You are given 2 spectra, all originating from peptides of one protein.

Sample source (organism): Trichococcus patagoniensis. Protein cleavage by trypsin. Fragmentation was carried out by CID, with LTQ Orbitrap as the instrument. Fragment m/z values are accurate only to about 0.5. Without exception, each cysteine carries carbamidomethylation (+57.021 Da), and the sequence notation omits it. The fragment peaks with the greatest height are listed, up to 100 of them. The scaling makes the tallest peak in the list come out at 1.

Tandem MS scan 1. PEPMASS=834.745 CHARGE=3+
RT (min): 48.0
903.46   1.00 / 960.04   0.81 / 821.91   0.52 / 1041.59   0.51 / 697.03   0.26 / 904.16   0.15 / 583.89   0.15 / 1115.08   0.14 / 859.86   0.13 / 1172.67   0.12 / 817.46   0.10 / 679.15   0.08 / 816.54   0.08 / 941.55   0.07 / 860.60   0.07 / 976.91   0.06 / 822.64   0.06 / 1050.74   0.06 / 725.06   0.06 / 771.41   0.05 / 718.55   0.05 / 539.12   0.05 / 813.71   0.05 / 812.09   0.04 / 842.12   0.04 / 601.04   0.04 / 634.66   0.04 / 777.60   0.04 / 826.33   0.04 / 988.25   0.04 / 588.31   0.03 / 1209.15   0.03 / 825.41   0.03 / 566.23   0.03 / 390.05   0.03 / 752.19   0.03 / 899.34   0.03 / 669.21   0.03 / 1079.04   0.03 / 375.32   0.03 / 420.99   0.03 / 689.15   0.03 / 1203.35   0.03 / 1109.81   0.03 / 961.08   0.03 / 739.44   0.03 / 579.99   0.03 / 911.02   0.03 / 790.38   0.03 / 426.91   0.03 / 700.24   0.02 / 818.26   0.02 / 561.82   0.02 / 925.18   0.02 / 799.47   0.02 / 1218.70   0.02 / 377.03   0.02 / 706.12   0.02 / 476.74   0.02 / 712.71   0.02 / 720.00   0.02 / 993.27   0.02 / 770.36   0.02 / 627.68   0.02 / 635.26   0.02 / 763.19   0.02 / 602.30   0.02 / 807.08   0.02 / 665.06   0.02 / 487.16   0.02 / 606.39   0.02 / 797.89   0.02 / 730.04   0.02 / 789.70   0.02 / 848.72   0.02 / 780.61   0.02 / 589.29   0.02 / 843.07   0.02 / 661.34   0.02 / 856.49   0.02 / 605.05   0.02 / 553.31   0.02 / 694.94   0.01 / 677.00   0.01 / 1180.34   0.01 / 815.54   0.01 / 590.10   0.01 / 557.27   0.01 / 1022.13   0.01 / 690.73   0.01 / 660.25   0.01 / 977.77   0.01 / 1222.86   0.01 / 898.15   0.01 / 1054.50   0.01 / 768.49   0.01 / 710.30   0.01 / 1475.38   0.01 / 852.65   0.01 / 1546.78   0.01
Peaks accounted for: [(420.99, "b4"), (583.89, "b5"), (679.15, "b6-18"), (697.03, "b6"), (821.91, "y14^2"), (842.12, "b7-18"), (843.07, "b7-18 iso1"), (903.46, "y15^2"), (960.04, "y16^2"), (1041.59, "y17^2"), (1115.08, "y18^2"), (1172.67, "y19^2")]
Rank 1: GTDFYIYPETDIDAIRNTIER
Conf.: 0.99

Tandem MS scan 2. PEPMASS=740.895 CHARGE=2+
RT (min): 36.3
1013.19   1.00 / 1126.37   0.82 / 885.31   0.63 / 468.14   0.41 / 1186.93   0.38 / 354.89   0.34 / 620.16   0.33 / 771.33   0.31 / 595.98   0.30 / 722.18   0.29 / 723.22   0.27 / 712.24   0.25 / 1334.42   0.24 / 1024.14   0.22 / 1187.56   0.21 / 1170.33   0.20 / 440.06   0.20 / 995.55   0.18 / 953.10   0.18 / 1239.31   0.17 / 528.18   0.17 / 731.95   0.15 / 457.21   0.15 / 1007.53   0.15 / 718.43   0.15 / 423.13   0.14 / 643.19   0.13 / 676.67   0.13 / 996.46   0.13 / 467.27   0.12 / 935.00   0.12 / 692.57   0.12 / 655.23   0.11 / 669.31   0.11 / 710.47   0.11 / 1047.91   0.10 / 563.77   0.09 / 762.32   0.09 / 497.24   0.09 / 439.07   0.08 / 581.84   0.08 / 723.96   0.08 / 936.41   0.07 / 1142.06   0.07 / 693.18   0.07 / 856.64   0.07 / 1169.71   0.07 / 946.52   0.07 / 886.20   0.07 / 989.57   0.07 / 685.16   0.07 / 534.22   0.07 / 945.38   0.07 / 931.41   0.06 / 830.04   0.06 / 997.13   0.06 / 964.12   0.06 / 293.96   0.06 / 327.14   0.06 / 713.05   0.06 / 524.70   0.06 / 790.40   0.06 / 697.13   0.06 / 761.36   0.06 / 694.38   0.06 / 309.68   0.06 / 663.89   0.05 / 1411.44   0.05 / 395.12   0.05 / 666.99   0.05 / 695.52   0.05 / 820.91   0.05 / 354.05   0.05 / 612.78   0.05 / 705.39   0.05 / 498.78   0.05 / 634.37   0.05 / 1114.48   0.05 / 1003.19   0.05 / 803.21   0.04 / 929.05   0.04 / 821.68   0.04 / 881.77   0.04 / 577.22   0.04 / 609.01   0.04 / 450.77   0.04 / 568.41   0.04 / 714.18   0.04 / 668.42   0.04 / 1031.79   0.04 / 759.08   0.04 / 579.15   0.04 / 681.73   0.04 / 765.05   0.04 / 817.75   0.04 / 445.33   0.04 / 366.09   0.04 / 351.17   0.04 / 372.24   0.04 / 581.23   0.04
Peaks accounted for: [(293.96, "y2"), (327.14, "a4"), (354.89, "b4"), (439.07, "y3-18"), (440.06, "a5 or y3-17"), (457.21, "y3"), (468.14, "b5"), (528.18, "y4"), (563.77, "y9^2"), (579.15, "b6-17"), (595.98, "b6"), (620.16, "y10^2"), (643.19, "y5"), (676.67, "y11^2"), (693.18, "b7-17"), (731.95, "prec-18^2"), (771.33, "y6"), (885.31, "y7"), (886.20, "y7 iso1"), (936.41, "b9-17"), (953.10, "b9"), (1013.19, "y8"), (1024.14, "b10"), (1126.37, "y9"), (1170.33, "b11-17"), (1187.56, "b11"), (1239.31, "y10"), (1334.42, "b12")]
Rank 1: AGLLLQNQDAYFK
Conf.: 0.99

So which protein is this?
DNA repair protein RadA (radA, A0A2T5IJI1).

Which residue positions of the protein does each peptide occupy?
GTDFYIYPETDIDAIRNTIER (145-165), AGLLLQNQDAYFK (346-358).

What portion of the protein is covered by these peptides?
7%, that is 34 of 460 residues.